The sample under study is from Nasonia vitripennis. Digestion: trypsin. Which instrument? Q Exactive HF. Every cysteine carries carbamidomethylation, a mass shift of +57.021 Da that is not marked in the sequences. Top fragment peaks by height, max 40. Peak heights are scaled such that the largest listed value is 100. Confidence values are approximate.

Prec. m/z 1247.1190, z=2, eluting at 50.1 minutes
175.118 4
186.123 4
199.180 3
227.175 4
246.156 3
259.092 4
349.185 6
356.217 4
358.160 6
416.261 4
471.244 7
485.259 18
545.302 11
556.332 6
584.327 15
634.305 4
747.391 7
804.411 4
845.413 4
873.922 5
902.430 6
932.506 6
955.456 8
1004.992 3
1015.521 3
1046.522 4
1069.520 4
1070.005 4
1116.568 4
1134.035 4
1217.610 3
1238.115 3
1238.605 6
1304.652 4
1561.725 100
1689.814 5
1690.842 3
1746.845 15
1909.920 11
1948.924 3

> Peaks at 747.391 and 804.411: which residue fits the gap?
Between the peaks lies a gap of 57.020, matching glycine (G), for which the residue mass is 57.021.

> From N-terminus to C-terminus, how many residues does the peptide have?
Peptide length = 22 residues.

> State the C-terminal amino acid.
R (arginine).

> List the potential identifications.
#1 LIEEVYGKPCSTTLNQDEAVAR: 99%

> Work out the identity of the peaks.
y14+	1561.73
b4+	485.26
b5+	584.33
y16+	1746.85
y17+	1909.92
y5+	545.30
y17++	955.46
internal IEEV	471.24
b6+	747.39
a5+	556.33
b8+	932.51
internal EEV	358.16
prec-NH3++	1238.61
y8+	902.43
internal YGK	349.19
y16++	873.92
y15+	1689.81
b7+	804.41
y1+	175.12
y20++	1134.04
internal EE	259.09
internal GK	186.12
y4+	416.26
y15++	845.41
b2+	227.18
b3+	356.22
y10+	1116.57
y19++	1069.52
y12+	1304.65
y18++	1004.99
b17+	1948.92
a2+	199.18
prec-H2O++	1238.12
y9+	1015.52
y11+	1217.61
y2+	246.16

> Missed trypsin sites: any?
Missed cleavages: none.

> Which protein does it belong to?
97 kDa heat shock protein (A0A7M7H8Q3), residues 356 to 377; the same sequence is also encoded elsewhere (other genes: 1).